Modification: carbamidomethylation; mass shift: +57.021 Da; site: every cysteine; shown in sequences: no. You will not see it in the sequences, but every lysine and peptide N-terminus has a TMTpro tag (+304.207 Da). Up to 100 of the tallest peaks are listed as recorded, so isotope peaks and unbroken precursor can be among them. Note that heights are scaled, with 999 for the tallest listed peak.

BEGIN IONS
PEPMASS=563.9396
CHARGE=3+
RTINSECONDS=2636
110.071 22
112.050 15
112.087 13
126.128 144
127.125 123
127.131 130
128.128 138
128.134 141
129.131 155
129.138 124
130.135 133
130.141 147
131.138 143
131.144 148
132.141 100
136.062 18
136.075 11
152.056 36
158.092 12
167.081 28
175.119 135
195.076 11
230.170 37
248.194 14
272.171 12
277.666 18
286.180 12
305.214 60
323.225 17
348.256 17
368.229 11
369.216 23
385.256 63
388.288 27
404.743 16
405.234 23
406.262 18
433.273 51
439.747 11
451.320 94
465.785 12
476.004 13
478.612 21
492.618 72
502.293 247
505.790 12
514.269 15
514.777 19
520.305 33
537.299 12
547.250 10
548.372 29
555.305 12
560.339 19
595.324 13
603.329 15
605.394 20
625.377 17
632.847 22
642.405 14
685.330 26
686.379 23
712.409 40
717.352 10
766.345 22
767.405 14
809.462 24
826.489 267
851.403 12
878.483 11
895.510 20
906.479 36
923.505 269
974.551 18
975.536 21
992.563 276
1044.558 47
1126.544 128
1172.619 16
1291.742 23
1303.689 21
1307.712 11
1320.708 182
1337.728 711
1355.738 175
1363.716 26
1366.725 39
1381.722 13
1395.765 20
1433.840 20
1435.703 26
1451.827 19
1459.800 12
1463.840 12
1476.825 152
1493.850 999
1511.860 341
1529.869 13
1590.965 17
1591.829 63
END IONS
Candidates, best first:
#1 QS(ph)PS(ph)PSTRPIR, 99%
Calculated monoisotopic mass: 1688.7973 Da
Explained intensity: 40%
Bond coverage: 5 of 10
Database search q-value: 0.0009
Source protein: Serine/arginine repetitive matrix protein 1 (Srrm1, Q52KI8)
Location: 730-740
Neutral mass: 1688.797 Da
Assignments:
| m/z | ion |
|---|---|
| 112.087 | R-NH3 immonium |
| 126.128 | reporter ion |
| 127.125 | reporter ion |
| 127.131 | reporter ion |
| 128.128 | reporter ion |
| 128.134 | reporter ion |
| 129.131 | reporter ion |
| 129.138 | reporter ion |
| 130.135 | reporter ion |
| 130.141 | reporter ion |
| 131.138 | reporter ion |
| 131.144 | reporter ion |
| 132.141 | reporter ion |
| 158.092 | y1-NH3 |
| 175.119 | y1 |
| 305.214 | whole tag |
| 368.229 | y3-NH3 |
| 385.256 | y3 |
| 404.743 | y7-H2O++ |
| 405.234 | y7-NH3++ |
| 433.273 | b1 |
| 502.293 | b2-H3PO4 |
| 625.377 | y5-NH3 |
| 642.405 | y5 |
| 712.409 | y6-NH3 |
| 766.345 | b4-H3PO4 |
| 809.462 | y7-NH3 |
| 826.489 | y7 |
| 895.510 | y8-H3PO4 |
| 992.563 | y9-H3PO4 |

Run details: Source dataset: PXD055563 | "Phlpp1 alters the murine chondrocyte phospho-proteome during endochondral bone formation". Biological source: Mus musculus. Sample details: material: chondrocytes; extract: phosphopeptide enriched (Fe-NTA); fraction: 07. For digestion, trypsin was used. The experiment used Orbitrap Fusion Lumos as its mass spectrometer.